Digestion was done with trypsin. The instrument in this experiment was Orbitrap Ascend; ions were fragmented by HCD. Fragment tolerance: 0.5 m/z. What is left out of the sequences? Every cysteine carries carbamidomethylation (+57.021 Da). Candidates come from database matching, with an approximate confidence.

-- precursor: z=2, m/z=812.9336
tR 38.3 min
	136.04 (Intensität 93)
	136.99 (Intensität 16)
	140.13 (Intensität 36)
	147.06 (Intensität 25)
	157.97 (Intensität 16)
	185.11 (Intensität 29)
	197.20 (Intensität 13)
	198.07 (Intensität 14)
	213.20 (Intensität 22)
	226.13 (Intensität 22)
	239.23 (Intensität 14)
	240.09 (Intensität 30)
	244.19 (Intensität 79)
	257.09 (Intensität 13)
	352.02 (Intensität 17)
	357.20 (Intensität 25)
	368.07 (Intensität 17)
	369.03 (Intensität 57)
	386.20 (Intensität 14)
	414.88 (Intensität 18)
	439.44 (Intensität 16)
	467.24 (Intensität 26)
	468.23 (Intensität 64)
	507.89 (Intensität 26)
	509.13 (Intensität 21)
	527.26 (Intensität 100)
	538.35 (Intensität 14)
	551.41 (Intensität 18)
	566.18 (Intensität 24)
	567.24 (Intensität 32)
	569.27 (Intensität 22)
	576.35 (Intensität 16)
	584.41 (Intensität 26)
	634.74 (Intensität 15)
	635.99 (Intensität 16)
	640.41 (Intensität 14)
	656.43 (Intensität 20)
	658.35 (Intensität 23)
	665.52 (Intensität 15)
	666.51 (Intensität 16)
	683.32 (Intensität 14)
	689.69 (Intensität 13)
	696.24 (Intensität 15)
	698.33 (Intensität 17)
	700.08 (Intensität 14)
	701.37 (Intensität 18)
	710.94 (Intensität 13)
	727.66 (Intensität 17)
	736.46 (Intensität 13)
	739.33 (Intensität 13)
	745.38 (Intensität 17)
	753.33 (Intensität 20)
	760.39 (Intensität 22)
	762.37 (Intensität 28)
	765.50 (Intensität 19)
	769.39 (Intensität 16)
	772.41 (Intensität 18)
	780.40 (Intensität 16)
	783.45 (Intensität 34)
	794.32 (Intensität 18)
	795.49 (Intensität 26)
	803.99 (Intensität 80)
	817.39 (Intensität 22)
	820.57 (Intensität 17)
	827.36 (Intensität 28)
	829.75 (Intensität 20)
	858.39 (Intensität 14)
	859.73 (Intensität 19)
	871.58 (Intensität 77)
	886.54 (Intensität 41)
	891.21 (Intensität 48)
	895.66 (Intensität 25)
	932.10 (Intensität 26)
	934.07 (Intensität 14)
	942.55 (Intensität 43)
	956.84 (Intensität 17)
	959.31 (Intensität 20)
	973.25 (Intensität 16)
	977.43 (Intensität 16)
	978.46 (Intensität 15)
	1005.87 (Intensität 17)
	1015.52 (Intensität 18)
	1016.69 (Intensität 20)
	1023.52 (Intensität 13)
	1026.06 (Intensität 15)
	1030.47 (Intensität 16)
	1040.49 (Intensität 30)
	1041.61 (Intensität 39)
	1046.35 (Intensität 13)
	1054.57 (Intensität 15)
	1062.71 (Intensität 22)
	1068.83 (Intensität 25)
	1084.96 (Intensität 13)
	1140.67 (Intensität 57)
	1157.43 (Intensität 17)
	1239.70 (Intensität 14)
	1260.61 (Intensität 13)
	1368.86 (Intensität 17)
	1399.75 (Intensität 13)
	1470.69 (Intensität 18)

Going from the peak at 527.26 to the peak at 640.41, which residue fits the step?
The match is leucine or isoleucine (L/I): gap 113.15, residue mass 113.08.

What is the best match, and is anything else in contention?
QQEVVVAGSSLPTSSK(+8)
Confidence in the match: very strong, 99%

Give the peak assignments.
239.23	b2-18
240.09	b2-17
257.09	b2
386.20	b3
467.24	b4-18
468.23	b4-17
527.26	y5
567.24	b5-17
584.41	b5
640.41	y6
683.32	b6
736.46	b7-18
803.99	precursor-18^2+
871.58	y9
942.55	y10
1041.61	y11
1140.67	y12
1239.70	y13
1368.86	y14
1470.69	b15

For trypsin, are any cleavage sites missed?
None were missed.

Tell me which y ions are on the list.
y5, y6, y9, y10, y11, y12, y13 and y14.